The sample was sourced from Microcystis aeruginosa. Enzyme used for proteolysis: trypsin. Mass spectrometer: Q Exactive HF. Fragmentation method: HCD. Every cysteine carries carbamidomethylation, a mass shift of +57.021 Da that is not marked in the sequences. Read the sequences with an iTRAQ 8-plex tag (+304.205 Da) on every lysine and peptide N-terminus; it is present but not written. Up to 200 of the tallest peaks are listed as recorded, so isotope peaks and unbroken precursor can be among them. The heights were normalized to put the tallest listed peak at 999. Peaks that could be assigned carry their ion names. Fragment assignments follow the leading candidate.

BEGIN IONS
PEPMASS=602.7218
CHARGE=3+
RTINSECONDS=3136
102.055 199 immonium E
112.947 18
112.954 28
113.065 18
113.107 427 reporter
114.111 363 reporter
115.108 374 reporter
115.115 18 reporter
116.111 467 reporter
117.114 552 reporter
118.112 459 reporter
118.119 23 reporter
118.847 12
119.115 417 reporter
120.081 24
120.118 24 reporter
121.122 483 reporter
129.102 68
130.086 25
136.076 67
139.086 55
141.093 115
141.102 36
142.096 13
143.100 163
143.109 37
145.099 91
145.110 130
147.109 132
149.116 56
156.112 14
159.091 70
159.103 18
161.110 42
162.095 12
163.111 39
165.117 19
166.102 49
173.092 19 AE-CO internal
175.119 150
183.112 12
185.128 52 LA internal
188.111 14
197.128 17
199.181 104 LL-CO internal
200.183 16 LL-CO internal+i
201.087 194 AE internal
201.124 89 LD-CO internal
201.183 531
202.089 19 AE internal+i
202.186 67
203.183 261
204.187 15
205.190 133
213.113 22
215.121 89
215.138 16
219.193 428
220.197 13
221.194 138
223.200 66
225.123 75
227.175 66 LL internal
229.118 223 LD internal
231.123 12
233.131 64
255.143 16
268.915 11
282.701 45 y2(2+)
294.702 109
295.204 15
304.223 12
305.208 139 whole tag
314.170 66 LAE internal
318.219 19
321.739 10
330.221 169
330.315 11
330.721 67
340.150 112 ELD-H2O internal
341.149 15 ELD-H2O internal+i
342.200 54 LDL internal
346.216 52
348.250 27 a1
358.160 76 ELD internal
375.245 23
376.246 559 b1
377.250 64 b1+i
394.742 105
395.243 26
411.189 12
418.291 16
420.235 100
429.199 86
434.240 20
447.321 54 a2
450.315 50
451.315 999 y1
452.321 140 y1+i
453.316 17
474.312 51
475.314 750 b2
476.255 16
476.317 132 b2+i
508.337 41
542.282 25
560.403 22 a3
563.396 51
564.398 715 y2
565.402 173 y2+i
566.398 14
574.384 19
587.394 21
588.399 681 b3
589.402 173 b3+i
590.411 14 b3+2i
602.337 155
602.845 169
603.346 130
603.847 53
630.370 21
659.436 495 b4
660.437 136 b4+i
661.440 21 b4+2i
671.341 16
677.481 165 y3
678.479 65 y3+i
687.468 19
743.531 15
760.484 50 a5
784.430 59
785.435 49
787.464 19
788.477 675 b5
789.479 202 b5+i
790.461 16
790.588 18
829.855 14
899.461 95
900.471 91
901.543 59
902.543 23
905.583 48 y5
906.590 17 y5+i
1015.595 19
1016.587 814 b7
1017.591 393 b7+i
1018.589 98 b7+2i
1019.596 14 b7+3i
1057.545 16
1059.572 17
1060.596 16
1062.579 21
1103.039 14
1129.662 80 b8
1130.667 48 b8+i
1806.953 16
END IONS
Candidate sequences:
#1 AVLAELDLLLK	99%
Modifications: only the fixed ones | Theoretical neutral mass: 1805.1487 Da | Precursor error: -2.9 ppm | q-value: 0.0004 | Source protein: DUF3727 domain-containing protein (MAE_50640, B0JWZ9) | Location: 87-97 | Residues the ladder does not order: none